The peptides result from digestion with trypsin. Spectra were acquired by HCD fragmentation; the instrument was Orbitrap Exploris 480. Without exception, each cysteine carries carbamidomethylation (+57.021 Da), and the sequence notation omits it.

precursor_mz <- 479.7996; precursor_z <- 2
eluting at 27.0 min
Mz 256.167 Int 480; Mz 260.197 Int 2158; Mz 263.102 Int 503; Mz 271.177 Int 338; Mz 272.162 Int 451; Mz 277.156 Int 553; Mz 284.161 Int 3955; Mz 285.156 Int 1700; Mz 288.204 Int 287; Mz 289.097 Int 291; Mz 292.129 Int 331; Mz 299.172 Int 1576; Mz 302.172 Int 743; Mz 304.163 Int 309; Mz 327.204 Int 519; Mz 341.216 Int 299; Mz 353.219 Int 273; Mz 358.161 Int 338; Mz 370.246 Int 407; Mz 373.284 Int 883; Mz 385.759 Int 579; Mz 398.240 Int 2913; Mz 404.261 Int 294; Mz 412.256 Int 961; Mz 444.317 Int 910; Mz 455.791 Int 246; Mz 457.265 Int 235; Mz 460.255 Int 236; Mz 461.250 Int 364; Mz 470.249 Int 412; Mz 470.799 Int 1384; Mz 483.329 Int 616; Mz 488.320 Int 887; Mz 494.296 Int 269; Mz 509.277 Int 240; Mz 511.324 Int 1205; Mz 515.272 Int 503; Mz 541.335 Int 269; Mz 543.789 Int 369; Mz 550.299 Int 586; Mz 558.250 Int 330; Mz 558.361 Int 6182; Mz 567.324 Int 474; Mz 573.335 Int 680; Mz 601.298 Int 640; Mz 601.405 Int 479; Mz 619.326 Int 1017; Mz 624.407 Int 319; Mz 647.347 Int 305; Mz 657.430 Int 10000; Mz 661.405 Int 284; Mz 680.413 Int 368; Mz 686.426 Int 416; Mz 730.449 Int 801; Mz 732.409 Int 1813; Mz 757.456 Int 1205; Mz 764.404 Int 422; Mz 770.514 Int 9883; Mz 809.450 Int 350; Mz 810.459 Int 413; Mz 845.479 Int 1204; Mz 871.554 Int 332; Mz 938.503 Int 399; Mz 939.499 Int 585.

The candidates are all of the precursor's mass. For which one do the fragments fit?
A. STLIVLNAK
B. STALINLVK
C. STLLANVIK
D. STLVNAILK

Pick D, STLVNAILK.

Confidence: 99%
Fragment ions:
260.197: y2
373.284: y3
444.317: y4
558.361: y5
657.430: y6
770.514: y7
385.759: y7++
871.554: y8
302.172: b3
541.335: y5-NH3
284.161: b3-H2O
470.799: prec-H2O++
285.156: VNA internal
299.172: NAI internal
327.204: LVN internal
398.240: LVNA internal
412.256: NAIL internal